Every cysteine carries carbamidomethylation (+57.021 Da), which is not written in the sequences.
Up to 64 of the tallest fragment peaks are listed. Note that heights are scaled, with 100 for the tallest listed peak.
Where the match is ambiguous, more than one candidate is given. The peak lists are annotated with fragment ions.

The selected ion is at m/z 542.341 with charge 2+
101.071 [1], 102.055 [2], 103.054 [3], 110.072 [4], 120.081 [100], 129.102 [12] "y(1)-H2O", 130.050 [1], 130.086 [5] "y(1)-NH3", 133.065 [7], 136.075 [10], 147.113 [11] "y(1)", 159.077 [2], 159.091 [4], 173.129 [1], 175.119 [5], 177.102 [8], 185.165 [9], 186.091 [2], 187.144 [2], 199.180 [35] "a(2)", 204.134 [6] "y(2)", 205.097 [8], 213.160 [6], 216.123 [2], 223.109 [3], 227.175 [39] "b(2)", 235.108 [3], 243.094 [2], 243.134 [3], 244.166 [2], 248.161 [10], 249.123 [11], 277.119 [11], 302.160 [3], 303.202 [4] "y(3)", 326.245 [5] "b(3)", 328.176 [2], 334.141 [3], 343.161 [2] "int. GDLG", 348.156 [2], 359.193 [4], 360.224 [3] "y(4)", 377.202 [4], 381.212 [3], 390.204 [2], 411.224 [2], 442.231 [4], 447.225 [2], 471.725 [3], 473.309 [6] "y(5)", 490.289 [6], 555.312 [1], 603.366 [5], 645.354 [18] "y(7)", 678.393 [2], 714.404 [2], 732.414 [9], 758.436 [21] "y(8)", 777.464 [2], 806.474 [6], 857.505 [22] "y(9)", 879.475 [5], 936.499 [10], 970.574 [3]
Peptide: ILVIGDLGVGK 99%
PTMs: none
Elemental formula: C50H90N12O14
Monoisotopic mass: 1082.6699 Da
Share of listed intensity explained: 38%
Bonds covered: 8 of 10
Precursor neutral mass: 1082.667 Da

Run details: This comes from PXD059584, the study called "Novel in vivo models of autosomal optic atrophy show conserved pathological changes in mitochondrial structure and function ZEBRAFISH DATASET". Sampled organism(s): Danio rerio. The sample: material: larval heads. The protease used was trypsin. Recorded on Q Exactive. Note that fragments of known charge are reported as if singly charged.